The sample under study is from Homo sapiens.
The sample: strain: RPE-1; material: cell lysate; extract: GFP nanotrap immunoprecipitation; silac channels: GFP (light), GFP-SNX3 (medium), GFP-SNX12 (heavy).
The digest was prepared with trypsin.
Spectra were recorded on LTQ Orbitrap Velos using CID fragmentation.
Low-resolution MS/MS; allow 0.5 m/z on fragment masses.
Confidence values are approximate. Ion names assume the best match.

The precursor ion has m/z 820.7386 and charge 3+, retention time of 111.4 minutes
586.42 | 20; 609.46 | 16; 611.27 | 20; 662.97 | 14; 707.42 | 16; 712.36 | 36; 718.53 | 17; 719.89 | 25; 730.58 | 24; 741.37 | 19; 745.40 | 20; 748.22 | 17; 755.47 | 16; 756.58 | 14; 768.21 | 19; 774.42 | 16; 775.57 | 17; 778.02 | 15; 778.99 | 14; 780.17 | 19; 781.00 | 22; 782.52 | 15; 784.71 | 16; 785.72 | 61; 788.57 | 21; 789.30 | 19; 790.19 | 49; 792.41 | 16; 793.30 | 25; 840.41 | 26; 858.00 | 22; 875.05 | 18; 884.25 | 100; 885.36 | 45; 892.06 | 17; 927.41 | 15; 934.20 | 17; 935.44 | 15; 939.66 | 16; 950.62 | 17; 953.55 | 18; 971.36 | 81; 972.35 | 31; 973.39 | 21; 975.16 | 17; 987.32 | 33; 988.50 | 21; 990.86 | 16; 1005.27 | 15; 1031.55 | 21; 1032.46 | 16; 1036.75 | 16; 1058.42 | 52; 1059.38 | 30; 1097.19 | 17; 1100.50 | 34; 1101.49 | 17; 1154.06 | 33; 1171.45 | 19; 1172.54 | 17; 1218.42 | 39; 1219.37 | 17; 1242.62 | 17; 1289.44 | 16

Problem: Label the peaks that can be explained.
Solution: 611.27 (y5+), 712.36 (y6+ +T), 884.25 (y8+ +GD), 971.36 (y9+ +S), 1058.42 (y10+ +S), 1218.42 (y11+ +C[Carbamidomethyl]), 1289.44 (y12+ +A), 741.37 (b7+), 840.41 (b8+ +V), 987.32 (b9+ +F), 1100.50 (b10+ +L), 1171.45 (b11+ +A), 586.42 (b11++), 1242.62 (b12+ +A), 745.40 (b14++ +C[Carbamidomethyl]S), 789.30 (b15++ +S), 875.05 (b17++ +GD), 1097.19 (b21++), 885.36 (y8+ iso1), 972.35 (y9+ iso1), 988.50 (b9+ iso1), 1059.38 (y10+ iso1), 1101.49 (b10+ iso1), 1172.54 (b11+ iso1), 1219.37 (y11+ iso1)

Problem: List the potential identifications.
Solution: VK[Label:13C(6)15N(2)]FDDGAVFLAAC[Carbamidomethyl]SSGDTDEVLK[Label:13C(6)15N(2)] (confident)

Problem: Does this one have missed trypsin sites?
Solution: No site was missed.